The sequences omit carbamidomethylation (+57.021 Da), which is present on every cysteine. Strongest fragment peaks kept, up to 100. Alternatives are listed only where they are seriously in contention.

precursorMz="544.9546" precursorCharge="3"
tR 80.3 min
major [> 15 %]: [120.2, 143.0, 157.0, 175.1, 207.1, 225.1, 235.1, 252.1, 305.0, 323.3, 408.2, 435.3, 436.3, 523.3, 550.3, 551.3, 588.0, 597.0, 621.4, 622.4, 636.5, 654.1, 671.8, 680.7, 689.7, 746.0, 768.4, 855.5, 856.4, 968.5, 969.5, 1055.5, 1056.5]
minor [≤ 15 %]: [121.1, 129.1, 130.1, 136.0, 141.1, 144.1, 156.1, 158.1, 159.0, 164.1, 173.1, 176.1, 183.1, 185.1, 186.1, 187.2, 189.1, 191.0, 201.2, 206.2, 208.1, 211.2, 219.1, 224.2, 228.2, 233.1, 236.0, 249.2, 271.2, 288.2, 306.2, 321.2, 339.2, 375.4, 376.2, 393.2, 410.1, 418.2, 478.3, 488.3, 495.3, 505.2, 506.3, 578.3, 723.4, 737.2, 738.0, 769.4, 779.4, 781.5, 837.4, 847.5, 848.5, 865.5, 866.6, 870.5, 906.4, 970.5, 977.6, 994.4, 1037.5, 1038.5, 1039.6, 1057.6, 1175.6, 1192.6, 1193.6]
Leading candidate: AALANHSLSFADFLR (prob. 99%)
Molecular formula: C74H113N21O21; Theoretical neutral mass: 1631.8420 Da; Backbone bonds with an ion: 14 of 14; From protein: NUDIX hydrolase (MSMEI_1017, I7FIX8); Organism: Mycolicibacterium smegmatis
Fragment ions: Imm-F at 120.2 | b2 at 143.0 | y1 at 175.1 | a3 at 228.2 | y2-NH3 at 271.2 | y2 at 288.2 | y3 at 435.3 | y3 iso1 at 436.3 | y4 at 550.3 | y4 iso1 at 551.3 | b6 at 578.3 | y10++ at 597.0 | y5 at 621.4 | y5 iso1 at 622.4 | y11++ at 654.1 | y12++ at 689.7 | y13++ at 746.0 | y6 at 768.4 | y6 iso1 at 769.4 | y14++ at 781.5 | b9-H2O at 847.5 | b9-H2O iso1 at 848.5 | y7 at 855.5 | y7 iso1 at 856.4 | b9 at 865.5 | y8 at 968.5 | y8 iso1 at 969.5 | y9-NH3 at 1038.5 | y9-NH3 iso1 at 1039.6 | y9 at 1055.5 | y9 iso1 at 1056.5 | y10-NH3 at 1175.6 | y10 at 1192.6 | y10 iso1 at 1193.6

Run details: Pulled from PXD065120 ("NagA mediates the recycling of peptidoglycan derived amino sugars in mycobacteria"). This sample is of Mycolicibacterium smegmatis origin. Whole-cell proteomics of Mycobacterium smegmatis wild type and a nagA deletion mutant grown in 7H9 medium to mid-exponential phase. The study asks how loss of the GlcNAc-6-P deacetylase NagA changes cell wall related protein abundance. Sample details: material: whole cells; medium: Middlebrook 7H9; time: mid-exponential phase (OD600 0.8); genotype: nagA deletion mutant. Cleaved with trypsin. The data come from Orbitrap Fusion. Fragment m/z values are accurate only to about 0.5.